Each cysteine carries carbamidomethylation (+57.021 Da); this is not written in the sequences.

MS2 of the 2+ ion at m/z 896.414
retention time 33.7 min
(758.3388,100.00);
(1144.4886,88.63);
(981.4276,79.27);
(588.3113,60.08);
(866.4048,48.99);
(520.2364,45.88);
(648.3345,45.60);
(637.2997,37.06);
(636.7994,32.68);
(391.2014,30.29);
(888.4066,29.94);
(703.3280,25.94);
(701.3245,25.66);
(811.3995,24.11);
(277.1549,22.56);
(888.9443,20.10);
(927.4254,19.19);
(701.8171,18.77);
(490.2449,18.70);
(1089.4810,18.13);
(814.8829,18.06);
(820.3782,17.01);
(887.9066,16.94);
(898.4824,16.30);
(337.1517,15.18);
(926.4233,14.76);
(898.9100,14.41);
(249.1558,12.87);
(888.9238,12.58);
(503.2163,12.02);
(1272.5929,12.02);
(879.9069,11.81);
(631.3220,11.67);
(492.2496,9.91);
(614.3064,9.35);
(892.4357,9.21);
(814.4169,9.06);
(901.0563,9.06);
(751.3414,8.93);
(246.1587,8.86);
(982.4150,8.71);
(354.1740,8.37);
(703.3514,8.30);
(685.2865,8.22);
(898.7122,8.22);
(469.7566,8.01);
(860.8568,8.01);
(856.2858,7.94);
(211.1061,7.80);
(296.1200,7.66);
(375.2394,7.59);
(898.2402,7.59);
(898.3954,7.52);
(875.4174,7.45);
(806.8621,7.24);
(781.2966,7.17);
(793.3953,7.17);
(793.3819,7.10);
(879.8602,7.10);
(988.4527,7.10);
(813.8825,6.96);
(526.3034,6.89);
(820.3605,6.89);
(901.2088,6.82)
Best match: YLNEKYDYDVNEAR (confidence 99%)
Mods: none | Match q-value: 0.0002 | Order taken from the database: V10-E12, A13-R14
Annotation:
(758.3388,100.00) <y12++>;
(1144.4886,88.63) <y9>;
(981.4276,79.27) <y8>;
(588.3113,60.08) <y5>;
(866.4048,48.99) <y7>;
(520.2364,45.88) <b4>;
(648.3345,45.60) <b5>;
(637.2997,37.06) <y10++ 13C>;
(636.7994,32.68) <y10++>;
(391.2014,30.29) <b3>;
(888.4066,29.94) <precursor-NH3++ 13C>;
(703.3280,25.94) <y6>;
(701.3245,25.66) <y11++>;
(811.3995,24.11) <b6>;
(277.1549,22.56) <b2>;
(888.9443,20.10) <none>;
(927.4254,19.19) <none>;
(701.8171,18.77) <none>;
(490.2449,18.70) <none>;
(1089.4810,18.13) <b8>;
(814.8829,18.06) <y13++>;
(820.3782,17.01) <none>;
(887.9066,16.94) <precursor-NH3++>;
(898.4824,16.30) <none>;
(337.1517,15.18) <none>;
(926.4233,14.76) <b7>;
(898.9100,14.41) <none>;
(249.1558,12.87) <a2>;
(888.9238,12.58) <none>;
(503.2163,12.02) <b4-NH3>;
(1272.5929,12.02) <y10>;
(879.9069,11.81) <none>;
(631.3220,11.67) <none>;
(492.2496,9.91) <a4>;
(614.3064,9.35) <none>;
(892.4357,9.21) <none>;
(814.4169,9.06) <none>;
(901.0563,9.06) <none>;
(751.3414,8.93) <none>;
(246.1587,8.86) <y2>;
(982.4150,8.71) <none>;
(354.1740,8.37) <none>;
(703.3514,8.30) <none>;
(685.2865,8.22) <none>;
(898.7122,8.22) <none>;
(469.7566,8.01) <none>;
(860.8568,8.01) <none>;
(856.2858,7.94) <none>;
(211.1061,7.80) <none>;
(296.1200,7.66) <none>;
(375.2394,7.59) <none>;
(898.2402,7.59) <none>;
(898.3954,7.52) <none>;
(875.4174,7.45) <none>;
(806.8621,7.24) <none>;
(781.2966,7.17) <none>;
(793.3953,7.17) <none>;
(793.3819,7.10) <b6-H2O>;
(879.8602,7.10) <none>;
(988.4527,7.10) <none>;
(813.8825,6.96) <none>;
(526.3034,6.89) <none>;
(820.3605,6.89) <none>;
(901.2088,6.82) <none>

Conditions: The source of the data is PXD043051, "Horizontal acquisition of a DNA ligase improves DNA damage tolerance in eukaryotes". The sample was obtained from Adineta vaga. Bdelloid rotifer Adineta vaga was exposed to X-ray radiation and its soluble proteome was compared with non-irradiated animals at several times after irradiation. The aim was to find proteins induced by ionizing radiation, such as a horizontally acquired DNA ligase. Conditions of this sample: material: whole animal soluble protein extract. Cleavage enzyme: trypsin. Spectra were acquired on timsTOF Pro.